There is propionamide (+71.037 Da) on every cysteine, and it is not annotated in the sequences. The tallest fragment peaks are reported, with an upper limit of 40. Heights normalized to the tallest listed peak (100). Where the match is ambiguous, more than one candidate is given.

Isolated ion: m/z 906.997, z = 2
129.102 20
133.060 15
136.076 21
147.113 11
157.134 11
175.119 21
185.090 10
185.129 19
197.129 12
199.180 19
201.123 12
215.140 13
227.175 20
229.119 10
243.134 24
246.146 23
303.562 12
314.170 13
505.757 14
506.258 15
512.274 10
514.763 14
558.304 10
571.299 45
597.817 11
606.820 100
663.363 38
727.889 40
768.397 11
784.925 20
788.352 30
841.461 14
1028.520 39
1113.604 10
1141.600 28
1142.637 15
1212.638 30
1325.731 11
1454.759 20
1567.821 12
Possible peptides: {"RPPTFGDASVIALELLN": "highly likely"}
Modifications: none
Theoretical neutral mass: 1811.9781 Da
Intensity explained: 72%
Backbone bonds with an ion: 7 of 16
From protein: ATP synthase F(1) complex subunit gamma, mitochondrial (ATP5F1C, P05631)
Protein positions: 159-175
Cleavage: one end was not made by the enzyme
Peaks accounted for: y1 = 133.060, y2 = 246.146, b10 = 1028.520, b10++ = 514.763, b11 = 1141.600, b11++ = 571.299, b12 = 1212.638, b12++ = 606.820, b13 = 1325.731, b13++ = 663.363, b14 = 1454.759, b14++ = 727.889, b15 = 1567.821, y2-NH3 = 229.119, b10-H2O++ = 505.757, b10-NH3++ = 506.258, b12-H2O++ = 597.817, a11 = 1113.604, int IA-CO = 157.134, int IA = 185.129, int LL-CO = 199.180, int LE-CO = 215.140, int LL = 227.175, int LE = 243.134, int ALE = 314.170

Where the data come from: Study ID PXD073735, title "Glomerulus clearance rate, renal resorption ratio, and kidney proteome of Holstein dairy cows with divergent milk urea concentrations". The sample comes from Bos taurus. Experimental condition: strain: German Holstein; material: kidney cortex and medulla; medium: total mixed ration, 15% crude protein. Cleavage enzyme: trypsin. Which instrument? Q Exactive HF.